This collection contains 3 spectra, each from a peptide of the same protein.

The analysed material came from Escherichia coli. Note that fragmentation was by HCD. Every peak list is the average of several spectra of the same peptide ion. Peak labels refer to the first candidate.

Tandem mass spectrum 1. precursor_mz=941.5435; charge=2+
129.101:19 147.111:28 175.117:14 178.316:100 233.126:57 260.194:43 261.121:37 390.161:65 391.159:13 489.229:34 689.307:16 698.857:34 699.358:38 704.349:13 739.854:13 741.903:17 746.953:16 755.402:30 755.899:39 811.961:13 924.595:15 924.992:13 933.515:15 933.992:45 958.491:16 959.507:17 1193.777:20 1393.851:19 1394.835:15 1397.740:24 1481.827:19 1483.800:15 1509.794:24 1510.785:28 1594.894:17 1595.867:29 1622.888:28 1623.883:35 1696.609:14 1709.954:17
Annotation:
129.101  y(1)-H2O
147.111  y(1)
233.126  a(2)
260.194  y(2)
261.121  b(2)
390.161  b(3)
391.159  b(3) iso1
489.229  b(4)
689.307  b(6)
698.857  b(13)^2
699.358  b(13)^2 iso1
746.953  y(14)^2
755.402  b(14)^2
755.899  b(14)^2 iso1
924.595  y(9)
958.491  b(8)
959.507  b(8) iso1
1193.777  y(11)
1393.851  y(13)
1394.835  y(13) iso1
1509.794  b(14)
1510.785  b(14) iso1
1594.894  a(15)
1622.888  b(15)
1623.883  b(15) iso1
Peptide call: PYEVAEIRPQVGGIIIK (prob. 0.99)

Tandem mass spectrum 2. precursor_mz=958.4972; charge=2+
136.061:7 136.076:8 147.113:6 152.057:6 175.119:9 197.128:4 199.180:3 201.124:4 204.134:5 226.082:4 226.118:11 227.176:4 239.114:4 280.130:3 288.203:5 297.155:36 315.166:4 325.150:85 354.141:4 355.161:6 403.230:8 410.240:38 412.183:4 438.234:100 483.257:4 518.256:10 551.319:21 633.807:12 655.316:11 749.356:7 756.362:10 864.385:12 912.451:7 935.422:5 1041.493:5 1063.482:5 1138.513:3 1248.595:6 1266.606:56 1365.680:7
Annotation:
147.113  y(1)
197.128  int(VP)
199.180  int(LL-CO)
201.124  int(VT)
204.134  y(2)
226.082  b(2)
226.118  int(PQ)
227.176  int(LL)
239.114  int(TH)
297.155  a(3)
315.166  y(3)-NH3
325.150  b(3)
354.141  int(THN(deam))
355.161  int(PQE)
403.230  y(4)
410.240  a(4)
412.183  int(PQEG)
438.234  b(4)
518.256  y(5)
551.319  b(5)
633.807  y(12)^2
655.316  y(6)
756.362  y(7)
912.451  y(9)
1041.493  y(10)
1248.595  y(12)-H2O
1266.606  y(12)
1365.680  y(13)
Peptide call: Q(pyro)NVLLVPQEGVTHN(deam)AQGK (prob. 0.99)

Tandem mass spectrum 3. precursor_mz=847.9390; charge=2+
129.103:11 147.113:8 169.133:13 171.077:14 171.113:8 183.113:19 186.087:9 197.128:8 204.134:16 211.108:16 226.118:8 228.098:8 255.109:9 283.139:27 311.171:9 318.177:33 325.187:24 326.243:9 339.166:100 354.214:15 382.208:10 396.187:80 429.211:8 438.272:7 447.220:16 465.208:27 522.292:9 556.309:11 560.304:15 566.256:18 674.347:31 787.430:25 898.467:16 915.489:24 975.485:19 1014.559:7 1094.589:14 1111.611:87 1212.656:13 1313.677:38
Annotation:
129.103  y(1)-H2O
147.113  y(1)
169.133  int(PV-CO)
183.113  a(2)
186.087  int(QG)
197.128  int(PV)
204.134  y(2)
211.108  b(2)
311.171  a(3)
318.177  y(3)
325.187  int(PVQ)
339.166  b(3)
396.187  b(4)
429.211  y(4)-H2O
438.272  int(PVQL)
447.220  y(4)
465.208  b(5)-H2O
556.309  y(10)^2
560.304  y(5)
566.256  b(6)-H2O
674.347  y(6)
787.430  y(7)
898.467  y(8)-NH3
915.489  y(8)
1014.559  y(9)
1094.589  y(10)-NH3
1111.611  y(10)
1212.656  y(11)
Peptide call: Q(pyro)VQGSTPVQLNLENGK (prob. 0.99)

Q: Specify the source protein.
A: Multidrug resistance protein MdtE (mdtE, P37636).

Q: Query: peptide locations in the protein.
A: PYEVAEIRPQVGGIIIK (58-74), QVQGSTPVQLNLENGK (233-248), QNVLLVPQEGVTHNAQGK (299-316).

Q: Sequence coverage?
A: In residues: 51 of 385, or 13%.